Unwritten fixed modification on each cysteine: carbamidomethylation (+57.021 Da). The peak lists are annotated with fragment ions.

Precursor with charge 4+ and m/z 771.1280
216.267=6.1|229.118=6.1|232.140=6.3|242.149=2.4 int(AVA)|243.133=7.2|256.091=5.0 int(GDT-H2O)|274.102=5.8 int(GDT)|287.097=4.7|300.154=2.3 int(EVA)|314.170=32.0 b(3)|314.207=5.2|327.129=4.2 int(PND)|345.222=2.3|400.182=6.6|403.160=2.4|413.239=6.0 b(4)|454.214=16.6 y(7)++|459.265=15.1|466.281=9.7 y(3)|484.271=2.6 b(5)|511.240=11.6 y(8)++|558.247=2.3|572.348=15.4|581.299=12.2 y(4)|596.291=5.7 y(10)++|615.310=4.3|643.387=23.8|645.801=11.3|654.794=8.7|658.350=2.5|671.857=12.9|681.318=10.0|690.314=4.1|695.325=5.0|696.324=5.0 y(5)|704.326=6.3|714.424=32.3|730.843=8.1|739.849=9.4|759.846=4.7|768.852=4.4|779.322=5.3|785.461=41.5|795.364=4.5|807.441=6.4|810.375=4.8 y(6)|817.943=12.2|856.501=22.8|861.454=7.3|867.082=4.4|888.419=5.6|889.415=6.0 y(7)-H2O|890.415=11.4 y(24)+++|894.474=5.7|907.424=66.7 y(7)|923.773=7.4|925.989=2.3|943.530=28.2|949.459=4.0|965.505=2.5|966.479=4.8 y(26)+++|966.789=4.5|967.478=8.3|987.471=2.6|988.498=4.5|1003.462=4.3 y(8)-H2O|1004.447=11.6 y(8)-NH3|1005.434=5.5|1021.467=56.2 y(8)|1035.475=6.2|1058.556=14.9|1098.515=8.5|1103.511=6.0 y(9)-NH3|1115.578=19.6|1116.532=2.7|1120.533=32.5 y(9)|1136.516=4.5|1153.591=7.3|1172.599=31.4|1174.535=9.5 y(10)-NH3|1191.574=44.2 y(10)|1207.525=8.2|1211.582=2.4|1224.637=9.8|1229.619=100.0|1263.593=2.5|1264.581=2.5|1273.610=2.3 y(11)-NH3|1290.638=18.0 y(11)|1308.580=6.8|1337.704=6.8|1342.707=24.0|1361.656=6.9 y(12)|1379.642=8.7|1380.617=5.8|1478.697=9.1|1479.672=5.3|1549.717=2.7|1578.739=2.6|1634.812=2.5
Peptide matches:
1. ALEVATTRPETMFGDTAVAVNPNDDRYK	almost certain, 99%
Modified residues: none | Precursor mass error: -1.4 ppm | Intensity explained: 36% | Backbone bonds with an ion: 14 of 27 | From protein: Valine--tRNA ligase (valS, Q8DSL1) | Taxon: Streptococcus mutans
Looks chimeric with: SIIGGGDSAAAAINLGR/2 at m/z 771.92, with y(2) 232.140; b(3) 314.207; y(3) 345.222; y(4) 459.265; y(5) 572.348; y(6) 643.387; y(7) 714.424; y(8) 785.461; y(9) 856.501; y(10) 943.530; y(11) 1058.556; y(12) 1115.578; y(13) 1172.599; y(14) 1229.619; y(15) 1342.707

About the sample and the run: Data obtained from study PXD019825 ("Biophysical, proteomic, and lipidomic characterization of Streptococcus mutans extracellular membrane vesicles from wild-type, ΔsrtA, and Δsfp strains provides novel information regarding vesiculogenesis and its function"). The analysed material came from Streptococcus mutans serotype C. For digestion, trypsin was used. Instrument = Q Exactive HF.